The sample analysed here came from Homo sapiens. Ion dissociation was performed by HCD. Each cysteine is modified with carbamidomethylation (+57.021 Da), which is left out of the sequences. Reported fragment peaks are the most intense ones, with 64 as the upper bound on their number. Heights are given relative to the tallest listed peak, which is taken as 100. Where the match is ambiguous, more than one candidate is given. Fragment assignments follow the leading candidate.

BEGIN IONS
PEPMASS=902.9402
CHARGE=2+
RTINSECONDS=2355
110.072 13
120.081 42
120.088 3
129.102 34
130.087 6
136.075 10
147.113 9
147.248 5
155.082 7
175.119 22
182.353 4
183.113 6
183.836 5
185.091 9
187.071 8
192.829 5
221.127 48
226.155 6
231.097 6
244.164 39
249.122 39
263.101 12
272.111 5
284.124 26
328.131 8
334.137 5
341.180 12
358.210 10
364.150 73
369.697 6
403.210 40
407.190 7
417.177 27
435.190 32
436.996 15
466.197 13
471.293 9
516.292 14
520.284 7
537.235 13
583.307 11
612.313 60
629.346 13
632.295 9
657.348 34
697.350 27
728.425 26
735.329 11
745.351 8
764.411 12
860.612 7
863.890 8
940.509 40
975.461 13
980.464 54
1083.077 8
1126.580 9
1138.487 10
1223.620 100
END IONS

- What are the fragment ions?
  F immonium	120.081
y1-H2O	129.102
y1-NH3	130.087
y1	147.113
int. PG	155.082
int. DA	187.071
a2	221.127
y2-H2O	226.155
y2	244.164
b2	249.122
int. FD	263.101
int. PGE	284.124
int. FDA	334.137
y3-NH3	341.180
y3	358.210
b3	364.150
a4	407.190
b4-H2O	417.177
b4	435.190
y4	471.293
y5-NH3	583.307
y11^2+	612.313
int. PDKELN	697.350
y6	728.425
y8	940.509
y10	1126.580
y11	1223.620

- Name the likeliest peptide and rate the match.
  {"TFDAFPGEPDKELNPK": "high, 99%"}